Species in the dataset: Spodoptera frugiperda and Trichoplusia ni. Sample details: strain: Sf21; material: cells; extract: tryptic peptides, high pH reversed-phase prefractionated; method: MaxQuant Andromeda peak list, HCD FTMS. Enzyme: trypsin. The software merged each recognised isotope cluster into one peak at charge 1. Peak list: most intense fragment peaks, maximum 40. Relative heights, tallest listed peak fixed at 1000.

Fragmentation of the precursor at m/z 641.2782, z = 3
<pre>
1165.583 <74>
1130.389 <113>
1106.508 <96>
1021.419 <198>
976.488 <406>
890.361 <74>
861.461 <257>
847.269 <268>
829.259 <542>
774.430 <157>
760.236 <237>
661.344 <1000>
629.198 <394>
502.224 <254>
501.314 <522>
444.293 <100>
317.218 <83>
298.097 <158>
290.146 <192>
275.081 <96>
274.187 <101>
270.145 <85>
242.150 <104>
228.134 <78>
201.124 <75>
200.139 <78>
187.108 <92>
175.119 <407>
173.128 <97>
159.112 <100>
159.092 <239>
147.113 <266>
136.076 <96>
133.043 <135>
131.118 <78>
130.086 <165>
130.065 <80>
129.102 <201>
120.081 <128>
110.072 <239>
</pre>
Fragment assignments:
175.119 → y(1)+ +R
274.187 → y(2)+ +V
444.293 → y(4)+ +GI
501.314 → y(5)+ +G
661.344 → y(6)+ +C(cam)
774.430 → y(7)+ +L
861.461 → y(8)+ +S
976.488 → y(9)+ +D
298.097 → b(2)+ +HC(cam)
629.198 → b(5)+ +DTD
760.236 → b(6)+ +M
847.269 → b(7)+ +S
829.259 → b(7)-H2O+
1130.389 → b(10)-H2O+
159.112 → int(SV-CO)
173.128 → int(SL-CO)
187.108 → int(SV)
201.124 → int(SL)
228.134 → int(GGI)
275.081 → int(C(cam)GG)
110.072 → imm(H)
133.043 → imm(C(cam))
Possible sequences:
1. HC(cam)DTDMSVDSLC(cam)GGIVR (99%)
Modifications: carbamidomethylation on C2 and carbamidomethylation on C12 | Theoretical neutral mass: 1920.8128 Da | Matched intensity: 69% | Bonds covered: 12 of 16 | Neutral mass: 1920.813 Da